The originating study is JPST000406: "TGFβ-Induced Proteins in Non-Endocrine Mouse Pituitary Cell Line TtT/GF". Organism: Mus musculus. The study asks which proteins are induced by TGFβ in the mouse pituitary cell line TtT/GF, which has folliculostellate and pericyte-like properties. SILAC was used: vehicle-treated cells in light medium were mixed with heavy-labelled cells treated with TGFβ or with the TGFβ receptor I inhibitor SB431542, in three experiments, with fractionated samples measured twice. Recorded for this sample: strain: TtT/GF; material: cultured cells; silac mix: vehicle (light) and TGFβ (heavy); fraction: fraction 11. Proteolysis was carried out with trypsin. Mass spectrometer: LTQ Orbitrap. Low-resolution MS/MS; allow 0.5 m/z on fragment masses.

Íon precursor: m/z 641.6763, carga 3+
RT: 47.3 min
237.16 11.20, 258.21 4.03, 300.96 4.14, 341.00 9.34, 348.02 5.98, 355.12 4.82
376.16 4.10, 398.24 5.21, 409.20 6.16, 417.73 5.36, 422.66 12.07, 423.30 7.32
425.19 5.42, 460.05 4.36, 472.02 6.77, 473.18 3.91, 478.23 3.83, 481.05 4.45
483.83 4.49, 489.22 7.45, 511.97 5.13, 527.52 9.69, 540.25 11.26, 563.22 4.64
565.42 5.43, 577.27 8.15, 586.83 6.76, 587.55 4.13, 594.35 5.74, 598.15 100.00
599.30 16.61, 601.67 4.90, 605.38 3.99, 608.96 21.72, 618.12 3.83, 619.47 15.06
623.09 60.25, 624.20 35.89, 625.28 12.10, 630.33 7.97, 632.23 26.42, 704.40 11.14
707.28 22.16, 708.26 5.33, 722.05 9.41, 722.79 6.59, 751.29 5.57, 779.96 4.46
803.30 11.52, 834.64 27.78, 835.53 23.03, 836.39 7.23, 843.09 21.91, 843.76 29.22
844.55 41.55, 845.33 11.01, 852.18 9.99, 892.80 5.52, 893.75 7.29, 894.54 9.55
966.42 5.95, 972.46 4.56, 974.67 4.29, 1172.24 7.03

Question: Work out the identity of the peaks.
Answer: [(237.16, "b2"), (376.16, "b7^2"), (422.66, "y8^2"), (481.05, "b4"), (527.52, "y10-H2O^2"), (540.25, "b10^2"), (565.42, "y5"), (586.83, "y11^2"), (608.96, "b11^2"), (619.47, "y6-NH3"), (707.28, "y7"), (708.26, "y7+i"), (722.05, "y14^2"), (751.29, "b7"), (843.76, "y16^2"), (844.55, "y8"), (852.18, "b8"), (972.46, "y9")]

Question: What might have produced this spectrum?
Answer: HVEDGNVTVQHAALSALR[Label:13C(6)], 0.99

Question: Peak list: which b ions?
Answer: b2, b4, b7, b8, b10 and b11.

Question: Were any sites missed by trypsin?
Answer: It has none.